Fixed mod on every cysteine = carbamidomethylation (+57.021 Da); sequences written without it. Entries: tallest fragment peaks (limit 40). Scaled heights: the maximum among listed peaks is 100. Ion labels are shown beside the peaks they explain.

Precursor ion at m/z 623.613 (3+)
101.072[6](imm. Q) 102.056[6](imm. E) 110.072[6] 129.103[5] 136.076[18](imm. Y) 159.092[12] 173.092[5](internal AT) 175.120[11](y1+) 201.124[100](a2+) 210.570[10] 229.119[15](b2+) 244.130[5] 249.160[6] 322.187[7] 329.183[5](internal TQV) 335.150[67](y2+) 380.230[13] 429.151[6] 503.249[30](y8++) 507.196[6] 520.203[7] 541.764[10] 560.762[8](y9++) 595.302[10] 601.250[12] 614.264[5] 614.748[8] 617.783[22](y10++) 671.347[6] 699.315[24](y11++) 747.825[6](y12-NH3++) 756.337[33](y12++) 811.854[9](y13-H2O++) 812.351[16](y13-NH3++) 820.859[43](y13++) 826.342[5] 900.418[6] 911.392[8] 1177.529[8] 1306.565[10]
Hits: {"DIENYNDATQVRDCR": 0.99}
Modifications: only the fixed ones
Molecular formula: C74H117N25O30S
Theoretical neutral mass: 1867.8119 Da
Matched intensity: 71%
Measured neutral mass: 1867.817 Da
Order taken from the database: D1-I2, A8-D13

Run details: In terms of species, the sample is from Homo sapiens. The fragments were produced by HCD.